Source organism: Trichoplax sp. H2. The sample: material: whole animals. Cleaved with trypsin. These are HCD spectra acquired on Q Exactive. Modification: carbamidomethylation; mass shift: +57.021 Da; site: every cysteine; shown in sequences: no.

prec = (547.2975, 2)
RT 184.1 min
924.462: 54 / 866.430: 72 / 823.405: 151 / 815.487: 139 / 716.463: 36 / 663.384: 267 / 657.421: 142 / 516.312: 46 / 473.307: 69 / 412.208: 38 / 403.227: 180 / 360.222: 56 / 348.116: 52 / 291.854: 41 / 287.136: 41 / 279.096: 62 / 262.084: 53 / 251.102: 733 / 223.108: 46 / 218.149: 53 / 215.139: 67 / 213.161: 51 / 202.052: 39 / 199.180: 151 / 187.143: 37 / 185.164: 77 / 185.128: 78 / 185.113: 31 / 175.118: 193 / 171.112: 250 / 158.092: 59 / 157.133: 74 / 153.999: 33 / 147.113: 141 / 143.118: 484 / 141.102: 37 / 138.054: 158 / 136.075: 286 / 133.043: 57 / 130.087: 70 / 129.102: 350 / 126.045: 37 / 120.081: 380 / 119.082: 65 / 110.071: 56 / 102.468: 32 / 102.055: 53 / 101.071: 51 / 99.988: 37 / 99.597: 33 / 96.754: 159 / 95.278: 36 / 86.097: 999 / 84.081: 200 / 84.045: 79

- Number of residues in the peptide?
  Number of residues: 11.

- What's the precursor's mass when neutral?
  Multiplying (m/z − 1.00728) by 2 gives a neutral mass of 1092.580 Da.

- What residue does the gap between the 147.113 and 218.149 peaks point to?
  With a residue mass of 71.037, alanine (A) matches the gap of 71.036.

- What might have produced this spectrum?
  DYSAAIIAAAK - 99%

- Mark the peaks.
  147.11 -> y1, 218.15 -> y2, 360.22 -> y4, 473.31 -> y5, 657.42 -> y7, 815.49 -> y9, 279.10 -> b2, 129.10 -> y1-H2O, 130.09 -> y1-NH3, 348.12 -> b3-H2O, 251.10 -> a2, 84.08 -> imm. K-NH3, 86.10 -> imm. L/I, 136.08 -> imm. Y
Probably mixed in: GITCFIVER (2+), giving 171.11 -> b2, 175.12 -> y1, 403.23 -> y3, 516.31 -> y4, 663.38 -> y5, 823.41 -> y6, 924.46 -> y7